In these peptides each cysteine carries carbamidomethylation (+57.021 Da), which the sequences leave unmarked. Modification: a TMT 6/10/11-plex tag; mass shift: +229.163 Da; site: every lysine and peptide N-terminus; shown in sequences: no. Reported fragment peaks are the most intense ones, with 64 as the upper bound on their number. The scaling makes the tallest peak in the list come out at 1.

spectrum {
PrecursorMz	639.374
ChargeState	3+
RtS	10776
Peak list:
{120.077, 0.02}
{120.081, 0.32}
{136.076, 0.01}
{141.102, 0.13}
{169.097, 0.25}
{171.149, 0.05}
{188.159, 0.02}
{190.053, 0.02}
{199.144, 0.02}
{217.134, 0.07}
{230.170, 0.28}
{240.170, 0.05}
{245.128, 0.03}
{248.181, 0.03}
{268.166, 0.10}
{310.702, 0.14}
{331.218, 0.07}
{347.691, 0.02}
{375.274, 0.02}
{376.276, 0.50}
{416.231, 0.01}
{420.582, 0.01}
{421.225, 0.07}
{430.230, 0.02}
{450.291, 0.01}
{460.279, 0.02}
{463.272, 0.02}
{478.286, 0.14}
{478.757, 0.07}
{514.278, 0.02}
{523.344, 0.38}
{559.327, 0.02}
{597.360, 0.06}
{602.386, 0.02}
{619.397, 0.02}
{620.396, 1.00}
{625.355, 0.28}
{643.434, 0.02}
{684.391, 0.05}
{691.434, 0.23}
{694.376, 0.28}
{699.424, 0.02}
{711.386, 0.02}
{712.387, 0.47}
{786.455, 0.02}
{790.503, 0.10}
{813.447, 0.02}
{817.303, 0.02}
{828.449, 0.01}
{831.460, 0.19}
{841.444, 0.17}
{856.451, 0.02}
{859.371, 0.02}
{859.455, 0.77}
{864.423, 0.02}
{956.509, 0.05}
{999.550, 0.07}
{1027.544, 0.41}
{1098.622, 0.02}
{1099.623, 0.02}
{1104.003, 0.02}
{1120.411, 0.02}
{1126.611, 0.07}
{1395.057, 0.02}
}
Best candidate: TFFSFPAVVAPFK (very high, 99%)
Formula: C91[13C]8H144N16[15N]2O20 | Calculated mass: 1915.1013 Da | Bonds covered: 12 of 12 | Protein: Glycine--tRNA ligase (GARS1, P41250) | Organism: Homo sapiens | Stretches of unproven order: none
Fragment ions: imm. F 120.081, PA-CO internal 141.102, PA internal 169.097, VV-CO internal 171.149, VV internal 199.144, FP-CO internal 217.134, whole tag 230.170, FP internal 245.128, PAV internal 268.166, y3^2+ 310.702, b1 331.218, y1 376.276, a2 450.291, b2-H2O 460.279, b2 478.286, y2 523.344, a3 597.360, y3-H2O 602.386, y3 620.396, b3 625.355, a4 684.391, y4 691.434, b4-H2O 694.376, b4 712.387, y5 790.503, a5 831.460, b5-H2O 841.444, b5 859.455, b6 956.509, a7 999.550, b7 1027.544, a8 1098.622, a8 M+1 1099.623, b8 1126.611

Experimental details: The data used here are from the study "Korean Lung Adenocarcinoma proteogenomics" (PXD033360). This sample is of Homo sapiens origin. Proteins were cut into peptides with trypsin. Instrument = Q Exactive; fragmentation = HCD.